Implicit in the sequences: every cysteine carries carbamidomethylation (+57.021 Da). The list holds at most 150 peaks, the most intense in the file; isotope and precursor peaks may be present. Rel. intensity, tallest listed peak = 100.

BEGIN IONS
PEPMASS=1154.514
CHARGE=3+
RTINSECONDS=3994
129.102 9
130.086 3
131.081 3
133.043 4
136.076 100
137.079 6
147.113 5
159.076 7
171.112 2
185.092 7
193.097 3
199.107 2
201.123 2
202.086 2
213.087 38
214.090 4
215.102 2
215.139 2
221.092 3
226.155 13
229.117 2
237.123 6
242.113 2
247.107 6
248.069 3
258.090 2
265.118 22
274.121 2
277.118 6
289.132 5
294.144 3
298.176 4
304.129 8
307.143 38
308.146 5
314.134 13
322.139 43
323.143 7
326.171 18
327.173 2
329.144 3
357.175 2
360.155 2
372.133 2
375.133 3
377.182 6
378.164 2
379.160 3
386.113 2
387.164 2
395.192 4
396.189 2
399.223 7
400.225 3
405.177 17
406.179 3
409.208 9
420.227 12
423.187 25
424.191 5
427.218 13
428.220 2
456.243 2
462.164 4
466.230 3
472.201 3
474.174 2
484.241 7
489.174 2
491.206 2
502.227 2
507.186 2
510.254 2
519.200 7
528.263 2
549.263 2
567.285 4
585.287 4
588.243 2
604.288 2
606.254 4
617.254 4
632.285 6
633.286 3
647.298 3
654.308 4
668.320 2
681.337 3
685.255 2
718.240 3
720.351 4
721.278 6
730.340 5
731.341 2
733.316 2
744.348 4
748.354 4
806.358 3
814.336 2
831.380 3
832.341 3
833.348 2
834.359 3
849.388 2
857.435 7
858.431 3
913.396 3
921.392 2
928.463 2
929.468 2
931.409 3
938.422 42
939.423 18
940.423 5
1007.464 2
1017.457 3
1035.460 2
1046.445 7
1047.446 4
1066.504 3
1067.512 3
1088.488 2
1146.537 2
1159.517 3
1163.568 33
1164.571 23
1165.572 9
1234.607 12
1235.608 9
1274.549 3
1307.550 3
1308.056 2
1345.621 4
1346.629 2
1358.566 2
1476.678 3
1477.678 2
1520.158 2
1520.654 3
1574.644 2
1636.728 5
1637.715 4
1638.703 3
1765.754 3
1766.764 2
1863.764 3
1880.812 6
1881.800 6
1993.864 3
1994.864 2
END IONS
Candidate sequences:
  TGYTPDITGTSCVDLN[+0.9840]ECNQAPKPCNFICK (95%)
Calculated mass: 3460.5044 Da
Cleavages seen: 16 of 29
Source protein: Fibrillin-1 (FBN1, P35555)
Protein positions: 2431-2460
Order taken from the database: T1-G2, P5-I7, G9-T10, S11-L15, N16-E17, C18-Q20, P24-C25, N26-F27
Assignments: 129.10 y1-18, 130.09 y1-17, 131.08 a2, 133.04 imm C(cam), 136.08 imm Y, 137.08 imm Y 13C, 147.11 y1, 159.08 b2, 171.11 int(TP-28), 185.09 int(PD-28), 193.10 int(GY-28), 199.11 int(TP), 201.12 int(DI-28), 213.09 int(PD), 214.09 int(PD) 13C, 215.10 int(VD), 215.14 int(IT), 221.09 int(GY), 226.16 int(PK), 229.12 int(DI), 237.12 int(YT-28), 247.11 int(YT-18), 248.07 int(SC), 258.09 int(PC), 265.12 int(YT), 274.12 int(IC), 289.13 y2-18, 294.14 a3, 304.13 b3-18, 307.14 y2, 308.15 y2 13C, 314.13 int(TPD), 322.14 b3, 323.14 b3 13C, 326.17 int(PDI), 327.17 int(PDI) 13C, 372.13 int(PCN), 375.13 int(CVD), 395.19 a4, 405.18 b4-18, 406.18 b4-18 13C, 420.23 y3, 423.19 b4, 424.19 b4 13C, 427.22 int(TPDI), 428.22 int(TPDI) 13C, 462.16 int(SCVD), 474.17 int(CNQA), 484.24 int(PDITG), 502.23 b5-18, 519.20 int(PCNF), 585.29 int(PDITGT), 617.25 b6-18, 632.29 int(PCNFI), 633.29 int(PCNFI) 13C, 681.34 y5, 720.35 a7, 730.34 b7-18, 731.34 b7-18 13C, 744.35 int(PKPCNF), 748.35 b7, 831.38 b8-18, 849.39 b8, 921.39 y7-17, 938.42 y7, 939.42 y7 13C, 940.42 y7 13C2, 1007.46 b10, 1046.45 y17-17^2, 1066.50 y8, 1067.51 y8 13C, 1146.54 y9-17, 1163.57 y9, 1164.57 y9 13C, 1165.57 y9 13C2, 1234.61 y10, 1235.61 y10 13C, 1520.16 y26^2, 1520.65 y26^2 13C, 1636.73 y13, 1863.76 y15-17, 1880.81 y15, 1881.80 y15 13C

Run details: The material is from Homo sapiens. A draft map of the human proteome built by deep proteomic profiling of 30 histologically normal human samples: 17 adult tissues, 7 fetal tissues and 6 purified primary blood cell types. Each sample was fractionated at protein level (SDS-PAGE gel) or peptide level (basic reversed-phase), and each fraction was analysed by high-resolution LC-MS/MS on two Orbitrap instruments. Sample details: clinical group: histologically normal; time: adult; material: rectum; extract: basic reversed-phase peptide fractionation; method: basic reversed-phase fractionation, LTQ Orbitrap Elite; fraction: 10. The protease here was trypsin. The spectra were recorded with HCD fragmentation.